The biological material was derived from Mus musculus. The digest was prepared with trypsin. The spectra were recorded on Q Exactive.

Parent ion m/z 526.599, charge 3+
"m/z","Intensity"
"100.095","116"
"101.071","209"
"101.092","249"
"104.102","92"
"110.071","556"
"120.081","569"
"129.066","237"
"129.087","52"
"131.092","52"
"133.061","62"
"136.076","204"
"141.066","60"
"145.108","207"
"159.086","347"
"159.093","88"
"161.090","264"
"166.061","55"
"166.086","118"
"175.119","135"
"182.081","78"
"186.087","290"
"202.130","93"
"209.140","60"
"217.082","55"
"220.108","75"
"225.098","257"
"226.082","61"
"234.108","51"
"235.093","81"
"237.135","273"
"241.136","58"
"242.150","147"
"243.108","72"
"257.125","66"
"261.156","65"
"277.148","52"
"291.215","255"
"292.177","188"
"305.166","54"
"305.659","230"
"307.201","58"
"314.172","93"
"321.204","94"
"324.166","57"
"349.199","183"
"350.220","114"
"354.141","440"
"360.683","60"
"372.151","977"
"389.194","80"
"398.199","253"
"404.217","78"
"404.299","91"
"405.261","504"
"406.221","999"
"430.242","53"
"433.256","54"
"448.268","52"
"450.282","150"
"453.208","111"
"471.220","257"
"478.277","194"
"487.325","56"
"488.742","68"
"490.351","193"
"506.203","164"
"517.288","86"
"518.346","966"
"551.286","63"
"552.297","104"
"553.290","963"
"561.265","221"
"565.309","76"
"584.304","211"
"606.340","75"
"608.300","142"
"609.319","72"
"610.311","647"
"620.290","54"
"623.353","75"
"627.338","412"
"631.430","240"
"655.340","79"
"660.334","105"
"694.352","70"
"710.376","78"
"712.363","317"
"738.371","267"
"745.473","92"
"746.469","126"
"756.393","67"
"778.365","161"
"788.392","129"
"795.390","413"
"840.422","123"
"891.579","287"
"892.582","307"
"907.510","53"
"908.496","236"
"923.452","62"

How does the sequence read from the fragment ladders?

For precursor m/z 526.599 and charge 3+: neutral mass 1576.775 Da.

y series, reading in from the C-terminus, initial value water plus a proton (19.018):
y2 235.093: +216.075 = a gap, perhaps D + T, or E + S
y3 372.151: +137.058 = H
y4 471.220: +99.069 = V
y5 584.304: +113.084 = L/I
y6 655.340: +71.036 = A
y7 712.363: +57.023 = G
y? 840.422: +128.059 = a gap, perhaps Q, or A + G
What is left from the last y ion to MH+: 737.36 = a stretch that the mass alone does not identify

b ladder, starting at 1.007 for a proton, read from the N-terminus:
b1 202.130: +201.123 = G with the terminal +144.10
b2 349.199: +147.069 = F
b3 406.221: +57.022 = G
b4 553.290: +147.069 = F
b5 610.311: +57.021 = G
b6 738.371: +128.060 = Q
b7 795.390: +57.019 = G
b? 923.452: +128.062 = a gap, perhaps Q, or A + G

Across the two ladders, b 795.390 to the complement of y 712.363: 71.04 = A

Result: (+144.10)-GFGFGQGAGALVH[216.075], incomplete where a mass is shown. L stands for leucine or isoleucine, which have the same mass.

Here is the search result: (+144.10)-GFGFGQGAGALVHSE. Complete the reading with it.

SE weighs 216.075, for the gap of 216.075.
Total: 1576.776 Da calculated, 1576.775 Da from the precursor.

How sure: firm, 99%
Fragment annotation:
| m/z | ion |
|---|---|
| 406.221 | b3 |
| 372.151 | y3 |
| 553.290 | b4 |
| 610.311 | b5 |
| 120.081 | immonium F |
| 110.071 | immonium H |
| 354.141 | y3-18 |
| 795.390 | b7 |
| 712.363 | y7 |
| 186.087 | internal GQ |
| 237.135 | internal VH |
| 738.371 | b6 |
| 225.098 | internal HS |
| 471.220 | y4 |
| 129.066 | internal GA |
| 584.304 | y5 |
| 101.071 | immonium Q |
| 145.108 | intact tag |
| 349.199 | b2 |
| 778.365 | b7-17 |
| 242.150 | internal GAL |
| 840.422 | y9 |
| 350.220 | internal LVH |
| 453.208 | y4-18 |
| 321.204 | a2 |
| 202.130 | b1 |
| 235.093 | y2 |
| 655.340 | y6 |
| 710.376 | a6 |
| 243.108 | internal GQG |
| 694.352 | y7-18 |
| 257.125 | internal QGA |
| 923.452 | b9 |
| 209.140 | internal VH-28 |
| 324.166 | internal VHS |
| 217.082 | y2-18 |